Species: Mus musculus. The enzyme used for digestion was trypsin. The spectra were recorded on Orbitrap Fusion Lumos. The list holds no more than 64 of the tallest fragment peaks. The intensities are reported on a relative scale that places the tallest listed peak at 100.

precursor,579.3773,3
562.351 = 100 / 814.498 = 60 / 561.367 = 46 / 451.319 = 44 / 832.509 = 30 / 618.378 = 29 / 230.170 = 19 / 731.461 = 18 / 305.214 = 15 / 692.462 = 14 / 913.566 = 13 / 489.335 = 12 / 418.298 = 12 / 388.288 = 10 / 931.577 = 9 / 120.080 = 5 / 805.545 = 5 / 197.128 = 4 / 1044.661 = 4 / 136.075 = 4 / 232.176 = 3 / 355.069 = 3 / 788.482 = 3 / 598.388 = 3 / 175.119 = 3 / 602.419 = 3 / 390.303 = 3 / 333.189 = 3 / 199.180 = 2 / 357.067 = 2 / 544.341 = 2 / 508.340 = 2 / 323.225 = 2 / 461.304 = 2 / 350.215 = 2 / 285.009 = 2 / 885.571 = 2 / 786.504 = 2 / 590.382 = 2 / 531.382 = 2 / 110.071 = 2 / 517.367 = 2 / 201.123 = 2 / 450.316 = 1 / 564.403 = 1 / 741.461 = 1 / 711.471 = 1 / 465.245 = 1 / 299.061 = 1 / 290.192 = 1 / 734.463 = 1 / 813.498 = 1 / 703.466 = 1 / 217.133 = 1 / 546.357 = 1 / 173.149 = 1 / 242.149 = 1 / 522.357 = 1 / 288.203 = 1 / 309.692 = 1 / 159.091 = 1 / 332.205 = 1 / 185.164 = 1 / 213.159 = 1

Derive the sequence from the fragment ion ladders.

The precursor m/z of 579.3773 at charge 3+ translates to a neutral mass of 1735.110 Da.

Stepping through the y ions from the C-terminus, beginning from water plus a proton (19.018):
y1 451.319: +432.301 = K(+304.21)
y3 692.462: +241.143 = a gap that fits L/I + Q (order open)
y4 805.545: +113.083 = L/I
Between the last y ion and the whole peptide (MH+): 930.57 = a gap, left open

Stepping through the b ions from the N-terminus, beginning from a proton (1.007):
b1 418.298: +417.291 = L/I with the terminal +304.21
b2 489.335: +71.037 = A
b3 618.378: +129.043 = E
b4 731.461: +113.083 = L/I
b5 832.509: +101.048 = T
b6 931.577: +99.068 = V
b7 1044.661: +113.084 = L/I
Difference between MH+ less water and the last b ion: 673.45 = a gap, left open

From these steps alone: [TMTpro]-LAELTVL(241.143 Da)K[TMTpro]. I and L are not distinguished.

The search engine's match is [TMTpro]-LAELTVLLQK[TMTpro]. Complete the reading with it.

- LQ: calculated 241.143, observed 241.143
Total: 1735.110 Da calculated, 1735.110 Da from the precursor.

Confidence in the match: firm
Fragment annotation:
  451.319 y1
  290.192 y2++
  692.462 y3
  805.545 y4
  418.298 b1
  489.335 b2
  618.378 b3
  731.461 b4
  832.509 b5
  931.577 b6
  1044.661 b7
  561.367 y2-H2O
  562.351 y2-NH3
  814.498 b5-H2O
  913.566 b6-H2O
  390.303 a1
  590.382 a3
  703.466 a4
  185.164 int VL-CO
  201.123 int TV
  213.159 int VL
  242.149 int LQ
  305.214 intact tag